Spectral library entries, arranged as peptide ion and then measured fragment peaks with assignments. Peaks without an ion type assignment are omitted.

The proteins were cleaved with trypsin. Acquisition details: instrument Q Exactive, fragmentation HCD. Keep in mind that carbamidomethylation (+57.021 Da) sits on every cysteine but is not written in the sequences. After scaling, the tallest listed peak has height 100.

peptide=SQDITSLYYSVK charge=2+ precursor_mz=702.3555
ion 331.125: 100 <b3>
ion 960.502: 84 <y8>
ion 216.098: 73 <b2>
ion 1188.612: 73 <y10>
ion 859.454: 34 <y7>
ion 314.098: 31 <b3-NH3>
ion 659.341: 25 <y5>
ion 496.277: 25 <y4>
ion 333.214: 23 <y3>
ion 1073.581: 21 <y9>
ion 129.103: 19 <y1-H2O>
ion 147.113: 19 <y1>
ion 199.071: 17 <b2-NH3>
ion 772.423: 16 <y6>
ion 693.350: 10 <p-H2O^2+>
ion 201.123: 10 <internal-SL>
ion 136.076: 9 <immonium Y>
ion 327.134: 7 <internal-YY>
ion 465.234: 7 <internal-TSLY>
ion 244.091: 6 <internal-QD>
ion 198.088: 6 <b2-H2O>
Reliability: 0.99

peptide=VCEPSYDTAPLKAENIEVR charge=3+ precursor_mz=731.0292
ion 901.970: 100 <y16^2+>
ion 1168.669: 94 <y10>
ion 260.107: 62 <b2>
ion 830.433: 37 <y7>
ion 584.836: 31 <y10^2+>
ion 290.081: 30 <internal-CE>
ion 102.055: 26 <immonium E>
ion 274.188: 26 <y2>
ion 1239.706: 25 <y11>
ion 232.112: 24 <a2>
ion 853.438: 23 <y15^2+>
ion 463.180: 21 <internal-PSYD>
ion 966.482: 21 <y17^2+>
ion 136.076: 20 <immonium Y>
ion 169.097: 19 <internal-AP>
ion 809.932: 19 <y14^2+>
ion 957.485: 18 <y17-H2O^2+>
ion 175.120: 16 <y1>
ion 389.150: 15 <b3>
ion 728.395: 14 <y13^2+>
ion 635.271: 13 <internal-PSYDTA>
ion 893.449: 12 <y16-NH3^2+>
ion 262.086: 11 <internal-CE-CO>
Reliability: 0.99

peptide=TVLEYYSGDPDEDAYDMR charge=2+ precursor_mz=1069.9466
ion 1111.440: 100 <y9>
ion 201.123: 40 <b2>
ion 306.159: 38 <y2>
ion 1370.491: 32 <y12>
ion 173.128: 30 <a2>
ion 1533.587: 27 <y13>
ion 1283.459: 25 <y11>
ion 655.284: 23 <y5>
ion 443.248: 22 <b4>
ion 136.075: 20 <immonium Y>
ion 899.352: 14 <y7>
ion 406.198: 12 <internal-LEY>
Reliability: 0.99

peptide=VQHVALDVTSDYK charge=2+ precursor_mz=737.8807
ion 365.193: 100 <b3>
ion 1011.499: 91 <y9>
ion 110.072: 79 <immonium H>
ion 310.176: 62 <y2>
ion 1110.565: 45 <y10>
ion 237.135: 44 <internal-HV>
ion 209.140: 44 <internal-HV-CO>
ion 624.319: 40 <y11^2+>
ion 129.102: 37 <y1-H2O>
ion 147.113: 29 <y1>
ion 1247.634: 26 <y11>
ion 940.457: 26 <y8>
ion 613.283: 24 <y5>
ion 136.076: 20 <immonium Y>
ion 464.267: 19 <b4>
ion 712.357: 18 <y6>
ion 512.236: 18 <y4>
ion 347.184: 17 <b3-H2O>
ion 827.379: 16 <y7>
ion 228.134: 16 <b2>
ion 211.108: 14 <b2-NH3>
ion 130.086: 14 <y1-NH3>
ion 535.299: 14 <b5>
ion 763.405: 11 <b7>
ion 348.169: 11 <b3-NH3>
ion 425.202: 9 <y3>
Reliability: 0.99